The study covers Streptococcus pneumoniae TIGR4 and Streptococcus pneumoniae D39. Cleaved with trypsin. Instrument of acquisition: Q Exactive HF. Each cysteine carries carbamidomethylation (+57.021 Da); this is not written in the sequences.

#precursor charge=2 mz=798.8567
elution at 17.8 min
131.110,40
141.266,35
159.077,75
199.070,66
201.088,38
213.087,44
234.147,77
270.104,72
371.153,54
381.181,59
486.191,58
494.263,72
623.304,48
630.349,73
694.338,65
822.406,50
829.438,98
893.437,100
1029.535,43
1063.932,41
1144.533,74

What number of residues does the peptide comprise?
A total of 15 residues.

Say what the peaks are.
{"y2": 234.147, "y3": 381.181, "y4": 494.263, "y5": 623.304, "y6": 694.338, "y7": 822.406, "y8": 893.437, "b2": 159.077, "y6-CH4SO": 630.349, "y8-CH4SO": 829.438, "b3-H2O": 270.104, "b4-H2O": 371.153, "b5-H2O": 486.191, "int AE": 201.088}

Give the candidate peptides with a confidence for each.
- ASETDAEAQAELM[Oxidation]SK (confident)